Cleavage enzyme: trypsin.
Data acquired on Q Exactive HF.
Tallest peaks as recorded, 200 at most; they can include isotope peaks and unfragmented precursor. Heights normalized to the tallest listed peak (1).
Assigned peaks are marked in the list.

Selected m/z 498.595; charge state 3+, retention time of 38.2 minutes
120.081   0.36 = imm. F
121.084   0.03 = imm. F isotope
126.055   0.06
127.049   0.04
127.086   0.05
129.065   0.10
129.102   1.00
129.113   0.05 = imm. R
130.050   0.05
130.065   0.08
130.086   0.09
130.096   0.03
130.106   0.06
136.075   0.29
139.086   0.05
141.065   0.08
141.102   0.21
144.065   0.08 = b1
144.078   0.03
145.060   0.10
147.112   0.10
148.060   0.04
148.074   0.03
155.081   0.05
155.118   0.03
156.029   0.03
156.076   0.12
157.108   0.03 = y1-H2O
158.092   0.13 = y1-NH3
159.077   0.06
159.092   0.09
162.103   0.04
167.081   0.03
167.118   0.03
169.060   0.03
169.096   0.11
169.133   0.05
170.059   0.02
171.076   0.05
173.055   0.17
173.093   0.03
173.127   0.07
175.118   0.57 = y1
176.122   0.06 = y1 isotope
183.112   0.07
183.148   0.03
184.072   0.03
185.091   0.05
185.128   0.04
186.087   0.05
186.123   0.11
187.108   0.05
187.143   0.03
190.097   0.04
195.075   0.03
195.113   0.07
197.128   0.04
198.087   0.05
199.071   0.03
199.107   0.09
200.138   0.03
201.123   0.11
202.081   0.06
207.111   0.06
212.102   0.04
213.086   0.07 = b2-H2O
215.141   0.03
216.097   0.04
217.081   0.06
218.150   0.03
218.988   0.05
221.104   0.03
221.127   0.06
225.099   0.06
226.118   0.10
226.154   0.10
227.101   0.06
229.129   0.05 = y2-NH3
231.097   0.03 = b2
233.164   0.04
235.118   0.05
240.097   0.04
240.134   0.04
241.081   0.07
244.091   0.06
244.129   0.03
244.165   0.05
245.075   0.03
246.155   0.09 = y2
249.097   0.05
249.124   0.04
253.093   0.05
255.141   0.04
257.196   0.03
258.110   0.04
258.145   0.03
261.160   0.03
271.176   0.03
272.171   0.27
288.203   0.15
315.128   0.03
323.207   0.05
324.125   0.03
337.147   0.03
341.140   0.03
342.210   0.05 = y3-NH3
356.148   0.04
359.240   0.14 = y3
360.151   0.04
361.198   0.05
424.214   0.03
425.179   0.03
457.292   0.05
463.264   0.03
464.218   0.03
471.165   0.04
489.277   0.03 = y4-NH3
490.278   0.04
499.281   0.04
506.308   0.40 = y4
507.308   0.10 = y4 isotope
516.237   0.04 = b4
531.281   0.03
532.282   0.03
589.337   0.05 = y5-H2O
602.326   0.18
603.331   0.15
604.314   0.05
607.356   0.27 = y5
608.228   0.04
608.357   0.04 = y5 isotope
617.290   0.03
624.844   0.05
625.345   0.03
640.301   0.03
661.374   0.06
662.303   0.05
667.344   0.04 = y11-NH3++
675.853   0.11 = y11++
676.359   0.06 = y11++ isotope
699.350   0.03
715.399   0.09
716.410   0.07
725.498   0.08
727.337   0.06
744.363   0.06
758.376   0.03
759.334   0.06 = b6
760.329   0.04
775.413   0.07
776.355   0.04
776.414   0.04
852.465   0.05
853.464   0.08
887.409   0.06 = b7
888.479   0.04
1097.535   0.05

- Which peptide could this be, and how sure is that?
  * [Acetyl]-TSERENKTFLAR [0.99]

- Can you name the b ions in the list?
  b1, b2, b4, b6 and b7.

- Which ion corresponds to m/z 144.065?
  The peak at m/z 144.065 is assigned to b1, which represents the first residue (T), charge 1+.

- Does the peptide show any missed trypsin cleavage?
  The missed-cleavage count is 2, with no cut after R4 and K7.

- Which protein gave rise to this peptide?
  Putative 26S proteasome subunit rpt4 (An18g06270, A0A3F3RZK5, Aspergillus niger), residues 2 to 13; the same sequence is also encoded elsewhere (other genes: 4).